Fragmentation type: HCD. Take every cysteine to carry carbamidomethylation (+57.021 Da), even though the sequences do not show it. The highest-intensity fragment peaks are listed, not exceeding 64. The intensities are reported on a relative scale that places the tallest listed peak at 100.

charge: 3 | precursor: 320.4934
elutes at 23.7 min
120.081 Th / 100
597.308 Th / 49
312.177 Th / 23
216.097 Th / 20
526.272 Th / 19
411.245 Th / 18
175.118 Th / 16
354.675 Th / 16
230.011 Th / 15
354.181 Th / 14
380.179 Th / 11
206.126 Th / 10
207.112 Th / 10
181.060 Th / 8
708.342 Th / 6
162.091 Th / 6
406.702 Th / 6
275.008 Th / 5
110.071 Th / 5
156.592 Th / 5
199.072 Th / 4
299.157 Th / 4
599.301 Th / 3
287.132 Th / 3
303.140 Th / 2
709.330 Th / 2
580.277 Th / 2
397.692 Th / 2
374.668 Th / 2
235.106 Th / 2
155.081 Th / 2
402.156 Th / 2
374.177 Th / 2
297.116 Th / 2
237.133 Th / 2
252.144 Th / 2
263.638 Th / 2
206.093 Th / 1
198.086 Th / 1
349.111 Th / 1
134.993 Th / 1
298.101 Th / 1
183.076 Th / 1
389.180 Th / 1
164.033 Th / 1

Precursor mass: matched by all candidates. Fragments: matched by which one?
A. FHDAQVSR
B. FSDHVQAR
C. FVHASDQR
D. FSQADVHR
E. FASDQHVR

D

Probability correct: 99%
Annotated peaks: imm H at 110.071; imm F at 120.081; y2 2+ at 156.592; y1 at 175.118; int(SQ-H2O) at 198.086; y3 2+ at 206.126; a2 at 207.112; int(SQ) at 216.097; b2 at 235.106; int(VH) at 237.133; y4 2+ at 263.638; int(SQA) at 287.132; y5 2+ at 299.157; y2 at 312.177; y6-H2O 2+ at 354.181; y6-NH3 2+ at 354.675; y7 2+ at 406.702; y3 at 411.245; y4 at 526.272; y5-NH3 at 580.277; y5 at 597.308; y6-NH3 at 708.342